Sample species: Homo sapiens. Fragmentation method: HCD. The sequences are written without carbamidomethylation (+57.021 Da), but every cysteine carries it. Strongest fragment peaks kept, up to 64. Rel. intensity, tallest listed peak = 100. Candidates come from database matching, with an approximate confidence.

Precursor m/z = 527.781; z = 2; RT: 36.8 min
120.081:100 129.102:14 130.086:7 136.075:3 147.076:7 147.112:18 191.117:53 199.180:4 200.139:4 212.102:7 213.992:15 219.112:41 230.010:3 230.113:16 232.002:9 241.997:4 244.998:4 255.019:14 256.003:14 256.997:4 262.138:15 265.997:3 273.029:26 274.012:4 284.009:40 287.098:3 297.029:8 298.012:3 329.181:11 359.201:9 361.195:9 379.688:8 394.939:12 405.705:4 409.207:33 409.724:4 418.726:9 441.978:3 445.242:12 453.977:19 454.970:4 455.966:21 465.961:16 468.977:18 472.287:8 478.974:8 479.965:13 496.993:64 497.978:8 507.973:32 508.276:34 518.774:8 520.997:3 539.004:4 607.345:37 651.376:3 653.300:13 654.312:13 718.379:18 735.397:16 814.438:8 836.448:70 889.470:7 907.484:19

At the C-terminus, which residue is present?
K = lysine.

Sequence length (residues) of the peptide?
9 residues.

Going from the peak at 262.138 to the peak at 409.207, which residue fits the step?
Difference 147.069, in line with phenylalanine (F) (residue mass 147.068).

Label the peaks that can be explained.
imm. F at 120.081, y7 at 836.448, a2 at 191.117, b2 at 219.112, y5 at 607.345, y4 at 508.276, y3 at 409.207, y8 at 907.484, y1 at 147.112, y6-NH3 at 718.379, internal-TQ at 230.113, y6 at 735.397, y2 at 262.138, y1-H2O at 129.102, y8-H2O(2+) at 445.242, internal-TQV at 329.181, y6-H2O(2+) at 359.201, y7(2+) at 418.726, p-H2O(2+) at 518.774, y1-NH3 at 130.086, internal-TQ-H2O at 212.102, y8-H2O at 889.470, y7-H2O(2+) at 409.724

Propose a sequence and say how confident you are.
FATQVVFDK
Reliability: 99%
Alternatives: none in contention

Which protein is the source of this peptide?
Solute carrier family 45 member 3 (SLC45A3, Q96JT2), residues 537 to 545.

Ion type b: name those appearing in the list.
b2.